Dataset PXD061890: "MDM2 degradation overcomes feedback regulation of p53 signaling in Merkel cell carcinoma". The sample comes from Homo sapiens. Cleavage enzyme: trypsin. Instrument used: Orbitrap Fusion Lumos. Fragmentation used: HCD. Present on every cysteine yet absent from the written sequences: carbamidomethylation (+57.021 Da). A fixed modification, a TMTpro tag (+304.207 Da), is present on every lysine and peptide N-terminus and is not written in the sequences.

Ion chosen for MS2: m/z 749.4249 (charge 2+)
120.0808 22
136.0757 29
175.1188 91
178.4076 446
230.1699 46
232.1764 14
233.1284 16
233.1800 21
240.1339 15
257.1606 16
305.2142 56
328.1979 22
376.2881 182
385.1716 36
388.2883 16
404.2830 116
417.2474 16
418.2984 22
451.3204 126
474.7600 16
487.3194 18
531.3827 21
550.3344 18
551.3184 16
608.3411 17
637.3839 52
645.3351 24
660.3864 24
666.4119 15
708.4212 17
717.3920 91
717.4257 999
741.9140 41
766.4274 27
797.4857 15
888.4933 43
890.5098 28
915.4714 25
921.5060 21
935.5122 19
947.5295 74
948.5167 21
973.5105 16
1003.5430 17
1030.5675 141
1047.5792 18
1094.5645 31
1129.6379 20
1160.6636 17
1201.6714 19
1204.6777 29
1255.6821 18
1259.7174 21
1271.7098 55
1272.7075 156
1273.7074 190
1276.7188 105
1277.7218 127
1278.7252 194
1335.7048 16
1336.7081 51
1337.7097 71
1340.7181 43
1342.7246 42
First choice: VM[Oxidation]GPGVSYLVR
Assignment confidence: 0.90
Also possible: -
Formula: C61[13C]7H113N15[15N]2O18S
Monoisotopic mass: 1496.8346 Da
Precursor error: +0.4 ppm
Explained intensity: 44%
Bond coverage: 5 of 10
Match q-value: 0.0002
Protein's organism: Homo sapiens
Order not fixed by the main ion series: P4-S7, Y8-V10
Fragment matches: 136.0757 Imm-Y, 175.1188 y1, 257.1606 y2-NH3, 305.2142 whole tag, 376.2881 a1, 404.2830 b1, 487.3194 b2-CH4SO, 550.3344 y4, 551.3184 b2, 608.3411 b3, 717.4257 prec-CH4SO++, 797.4857 b6-CH4SO, 890.5098 y8, 947.5295 y9, 948.5167 b7, 1030.5675 y10-CH4SO, 1047.5792 b8-CH4SO, 1094.5645 y10, 1160.6636 b9-CH4SO